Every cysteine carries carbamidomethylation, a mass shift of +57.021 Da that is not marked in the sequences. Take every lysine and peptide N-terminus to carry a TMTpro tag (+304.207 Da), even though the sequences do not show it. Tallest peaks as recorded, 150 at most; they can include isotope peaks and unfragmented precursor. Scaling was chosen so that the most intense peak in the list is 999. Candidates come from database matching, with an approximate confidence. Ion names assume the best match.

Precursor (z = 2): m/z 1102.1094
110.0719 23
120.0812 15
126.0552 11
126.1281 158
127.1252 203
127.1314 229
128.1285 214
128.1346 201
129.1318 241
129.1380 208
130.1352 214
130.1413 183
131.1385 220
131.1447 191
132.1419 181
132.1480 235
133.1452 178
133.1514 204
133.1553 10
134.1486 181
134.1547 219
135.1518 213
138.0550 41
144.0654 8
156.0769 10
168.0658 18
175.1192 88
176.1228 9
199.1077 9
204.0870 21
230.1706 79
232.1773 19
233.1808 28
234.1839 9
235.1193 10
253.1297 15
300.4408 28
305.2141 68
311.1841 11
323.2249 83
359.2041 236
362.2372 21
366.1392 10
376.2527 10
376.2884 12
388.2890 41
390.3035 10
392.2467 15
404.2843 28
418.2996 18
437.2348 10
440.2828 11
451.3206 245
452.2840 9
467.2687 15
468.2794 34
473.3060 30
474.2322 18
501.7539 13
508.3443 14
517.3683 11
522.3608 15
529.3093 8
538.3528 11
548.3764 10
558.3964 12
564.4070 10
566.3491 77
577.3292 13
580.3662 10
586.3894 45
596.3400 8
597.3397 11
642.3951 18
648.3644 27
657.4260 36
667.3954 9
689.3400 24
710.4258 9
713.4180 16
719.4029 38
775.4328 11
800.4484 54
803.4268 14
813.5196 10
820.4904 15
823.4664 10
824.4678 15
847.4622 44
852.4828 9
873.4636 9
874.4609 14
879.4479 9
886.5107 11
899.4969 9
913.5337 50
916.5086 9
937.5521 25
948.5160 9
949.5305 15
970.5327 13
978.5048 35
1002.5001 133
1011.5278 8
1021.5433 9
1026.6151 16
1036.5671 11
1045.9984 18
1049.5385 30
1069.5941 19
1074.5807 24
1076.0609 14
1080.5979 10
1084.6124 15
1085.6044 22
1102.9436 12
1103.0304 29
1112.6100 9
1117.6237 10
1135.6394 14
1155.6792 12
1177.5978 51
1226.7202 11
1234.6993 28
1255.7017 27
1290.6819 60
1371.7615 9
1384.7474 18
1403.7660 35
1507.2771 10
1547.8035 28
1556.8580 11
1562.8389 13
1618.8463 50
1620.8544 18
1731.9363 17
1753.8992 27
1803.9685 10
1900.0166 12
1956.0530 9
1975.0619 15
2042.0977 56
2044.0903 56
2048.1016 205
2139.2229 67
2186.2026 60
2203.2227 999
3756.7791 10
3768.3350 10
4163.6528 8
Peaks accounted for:
451.3206  y(1)
566.3491  y(2)
713.4180  y(3)
800.4484  y(4)
913.5337  y(5)
1026.6151  y(6)
362.2372  b(1)
577.3292  b(3)
648.3644  b(4)
719.4029  b(5)
847.4622  b(6)
978.5048  b(7)
1049.5385  b(8)
1177.5978  b(9)
1290.6819  b(10)
1403.7660  b(11)
1620.8544  b(13)-NH3
1021.5433  a(8)
2203.2227  parent
120.0812  immonium F
305.2141  whole tag
126.1281  tag reporter
127.1252  tag reporter
127.1314  tag reporter
128.1285  tag reporter
128.1346  tag reporter
129.1318  tag reporter
129.1380  tag reporter
130.1352  tag reporter
130.1413  tag reporter
131.1385  tag reporter
131.1447  tag reporter
132.1419  tag reporter
132.1480  tag reporter
133.1452  tag reporter
133.1514  tag reporter
133.1553  tag reporter
134.1486  tag reporter
134.1547  tag reporter
135.1518  tag reporter
Peptide matches:
#1 GNTAAQMAQILSFN(+0.98)K (prob. 99%)
Calculated monoisotopic mass: 2202.1964 Da
Error: +3.6 ppm
Matched intensity: 68%
Bond coverage: 13 of 14
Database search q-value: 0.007
Species: Homo sapiens
Measured neutral mass: 2202.204 Da
Order not fixed by the main ion series: N2-T3

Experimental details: Sample species: Homo sapiens. Enzymatic digestion was performed using trypsin. For these measurements the instrument was Q Exactive HF-X. Fragment m/z values are singly charged equivalents where a charge could be assigned, and as recorded otherwise.